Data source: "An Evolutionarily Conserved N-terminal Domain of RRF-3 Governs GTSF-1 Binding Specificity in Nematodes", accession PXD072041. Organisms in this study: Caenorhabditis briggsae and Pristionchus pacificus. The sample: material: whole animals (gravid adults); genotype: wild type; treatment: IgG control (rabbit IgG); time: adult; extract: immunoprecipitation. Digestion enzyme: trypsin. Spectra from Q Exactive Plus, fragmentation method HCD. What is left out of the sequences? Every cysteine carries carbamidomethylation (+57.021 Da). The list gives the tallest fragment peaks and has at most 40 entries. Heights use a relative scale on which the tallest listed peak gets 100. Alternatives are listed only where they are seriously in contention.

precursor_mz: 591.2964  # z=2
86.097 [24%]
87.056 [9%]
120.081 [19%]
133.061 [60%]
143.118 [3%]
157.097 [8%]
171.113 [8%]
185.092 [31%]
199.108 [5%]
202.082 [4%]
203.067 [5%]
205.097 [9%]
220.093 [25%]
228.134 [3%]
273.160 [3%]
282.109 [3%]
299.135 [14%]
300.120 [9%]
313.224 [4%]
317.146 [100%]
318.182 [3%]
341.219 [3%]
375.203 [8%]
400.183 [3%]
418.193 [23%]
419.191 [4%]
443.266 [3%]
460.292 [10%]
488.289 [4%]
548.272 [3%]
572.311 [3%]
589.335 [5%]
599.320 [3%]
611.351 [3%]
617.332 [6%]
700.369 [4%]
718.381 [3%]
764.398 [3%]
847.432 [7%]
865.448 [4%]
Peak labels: y1 = 133.061; y2 = 220.093; y3 = 317.146; y4 = 418.193; b2 = 205.097; b3 = 318.182; b4 = 375.203; b5 = 488.289; b6 = 617.332; b7 = 764.398; b8 = 865.448; y2-18 = 202.082; y2-17 = 203.067; y3-18 = 299.135; y3-17 = 300.120; y4-18 = 400.183; b6-18 = 599.320; b8-18 = 847.432; a5 = 460.292; a6 = 589.335; int(GL-28) = 143.118; int(PS-28) = 157.097; int(GL) = 171.113; int(PS) = 185.092; int(TP) = 199.108; int(GLG) = 228.134; int(GLGL) = 341.219; immonium L/I = 86.097; immonium N = 87.056; immonium F = 120.081
Top candidate: FGLGLEFTPSN
Certainty: 0.99
Other possibilities: none
Molecular formula: C55H80N12O17 | Theoretical neutral mass: 1180.5764 Da | Mass error: +1.5 ppm | Matched intensity: 93% | Measured neutral mass: 1180.578 Da | Residues the ladder does not order: F1-G2